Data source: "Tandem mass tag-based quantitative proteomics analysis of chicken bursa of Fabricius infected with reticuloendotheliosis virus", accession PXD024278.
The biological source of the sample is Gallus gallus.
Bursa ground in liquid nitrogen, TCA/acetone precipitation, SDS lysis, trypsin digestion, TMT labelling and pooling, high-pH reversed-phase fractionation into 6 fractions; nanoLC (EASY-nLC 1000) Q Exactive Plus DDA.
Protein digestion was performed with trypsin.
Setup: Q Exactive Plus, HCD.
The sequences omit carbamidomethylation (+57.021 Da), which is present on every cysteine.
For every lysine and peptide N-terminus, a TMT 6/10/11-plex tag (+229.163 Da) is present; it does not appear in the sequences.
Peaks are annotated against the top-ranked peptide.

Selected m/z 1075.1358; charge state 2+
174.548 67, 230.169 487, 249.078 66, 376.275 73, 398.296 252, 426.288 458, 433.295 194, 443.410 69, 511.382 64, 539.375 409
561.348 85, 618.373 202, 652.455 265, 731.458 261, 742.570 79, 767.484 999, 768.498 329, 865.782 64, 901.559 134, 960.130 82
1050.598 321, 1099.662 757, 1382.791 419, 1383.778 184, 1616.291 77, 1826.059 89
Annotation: {"230.17": "intact tag", "376.28": "y1", "398.30": "a2", "426.29": "b2", "433.30": "y2", "511.38": "a3", "539.38": "b3", "561.35": "y3", "618.37": "y4", "652.46": "b4", "731.46": "y5", "767.48": "b5", "901.56": "y7", "1050.60": "b8", "1099.66": "y9", "1382.79": "y12"}
Best candidate: PVILDPADPTGILGQGK (very high)
Calculated mass: 2148.2560 Da
Mass error: +0.5 ppm
Backbone bonds with an ion: 11 of 16
Neutral mass: 2148.257 Da